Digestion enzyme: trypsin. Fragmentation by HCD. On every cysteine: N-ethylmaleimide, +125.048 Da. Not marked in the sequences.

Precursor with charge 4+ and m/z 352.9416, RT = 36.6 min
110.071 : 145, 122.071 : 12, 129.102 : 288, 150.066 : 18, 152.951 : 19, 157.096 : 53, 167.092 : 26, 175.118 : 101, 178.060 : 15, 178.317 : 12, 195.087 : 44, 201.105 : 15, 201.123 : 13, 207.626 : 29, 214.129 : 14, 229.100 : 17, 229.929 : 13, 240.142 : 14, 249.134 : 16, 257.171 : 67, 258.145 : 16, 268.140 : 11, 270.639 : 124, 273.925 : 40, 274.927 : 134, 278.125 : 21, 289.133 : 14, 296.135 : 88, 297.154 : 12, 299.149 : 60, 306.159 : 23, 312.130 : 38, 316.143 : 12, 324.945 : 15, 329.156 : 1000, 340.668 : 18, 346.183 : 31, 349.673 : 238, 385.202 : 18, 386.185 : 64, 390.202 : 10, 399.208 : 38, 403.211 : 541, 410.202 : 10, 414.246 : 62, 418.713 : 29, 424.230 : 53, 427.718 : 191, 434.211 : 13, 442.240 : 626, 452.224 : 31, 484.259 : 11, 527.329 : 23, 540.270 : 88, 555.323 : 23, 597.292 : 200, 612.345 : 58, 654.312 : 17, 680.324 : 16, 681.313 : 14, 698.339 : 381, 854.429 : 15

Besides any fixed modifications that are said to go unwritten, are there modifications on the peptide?
No, none to report.

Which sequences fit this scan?
- RGDILGVTGHPMR (99%)

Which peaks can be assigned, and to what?
y1 at 175.118, y2 at 306.159, y3 at 403.211, y4 at 540.270, y4++ at 270.639, y5 at 597.292, y5++ at 299.149, y6 at 698.339, y6++ at 349.673, y7++ at 399.208, y8 at 854.429, y8++ at 427.718, y9++ at 484.259, b2 at 214.129, b3 at 329.156, b4 at 442.240, b5 at 555.323, b6 at 612.345, y2-NH3 at 289.133, y3-H2O at 385.202, y3-NH3 at 386.185, y6-H2O at 680.324, y6-NH3 at 681.313, y6-H2O++ at 340.668, y7-H2O++ at 390.202, y8-H2O++ at 418.713, b3-NH3 at 312.130, b4-H2O at 424.230, a4 at 414.246, a5 at 527.329, int. GV-CO at 129.102, int. GV at 157.096, int. GH-CO at 167.092, int. GH at 195.087, int. PM-CO at 201.105, int. VT at 201.123, int. PM at 229.100, int. GVT at 258.145, int. TGH-H2O at 278.125, int. TGH at 296.135, imm(H) at 110.071

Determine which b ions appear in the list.
b2, b3, b4, b5 and b6.

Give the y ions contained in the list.
y1, y2, y3, y4, y5, y6, y7, y8 and y9.

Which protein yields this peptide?
Lysine--tRNA ligase (RHTO0S_06e00870g, A0A061B118, Rhodotorula toruloides), residues 232 to 244 (not unique: other genes encoding it, 2).